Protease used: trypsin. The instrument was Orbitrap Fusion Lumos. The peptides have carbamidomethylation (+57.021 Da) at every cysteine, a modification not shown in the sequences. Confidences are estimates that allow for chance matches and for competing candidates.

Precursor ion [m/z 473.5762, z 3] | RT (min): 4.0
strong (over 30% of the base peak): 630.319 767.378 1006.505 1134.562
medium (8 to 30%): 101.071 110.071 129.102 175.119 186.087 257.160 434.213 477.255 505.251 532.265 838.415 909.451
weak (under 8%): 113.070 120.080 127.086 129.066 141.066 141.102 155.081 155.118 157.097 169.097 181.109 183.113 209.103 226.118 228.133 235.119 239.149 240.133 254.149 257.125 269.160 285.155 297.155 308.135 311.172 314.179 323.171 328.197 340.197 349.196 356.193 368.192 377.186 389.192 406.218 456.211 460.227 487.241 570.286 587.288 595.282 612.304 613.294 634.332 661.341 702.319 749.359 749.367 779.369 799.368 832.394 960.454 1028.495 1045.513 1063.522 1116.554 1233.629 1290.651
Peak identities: 101.071 is a2 | 110.071 is H immonium | 127.086 is int GP-CO | 129.066 is b2 | 129.102 is int GV-CO | 141.102 is int PA-CO | 155.081 is int GP | 157.097 is int GV | 169.097 is int PA | 175.119 is y1 | 181.109 is int AH-CO | 186.087 is b3 | 209.103 is int AH | 226.118 is int AGP | 228.133 is int AGV | 235.119 is int HP | 240.133 is int PAA | 254.149 is int PGV | 257.160 is a4 | 285.155 is b4 | 297.155 is int AGPA | 328.197 is a5 | 356.193 is b5 | 456.211 is int PGVSD | 532.265 is y11²⁺ | 612.304 is y6-H2O | 613.294 is y6-NH3 | 630.319 is y6 | 634.332 is b9-H2O | 749.367 is y7-H2O | 767.378 is y7 | 838.415 is y8 | 909.451 is y9 | 1006.505 is y10 | 1045.513 is y11-H2O | 1063.522 is y11 | 1116.554 is y12-H2O | 1134.562 is y12 | 1233.629 is y13 | 1290.651 is y14
Call: GAGVAGPAAHPGVSDR (firm, 99%)
Share of listed intensity explained: 80% | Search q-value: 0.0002 | Measured neutral mass: 1417.707 Da | Order not fixed by the main ion series: G1-A2, P11-D15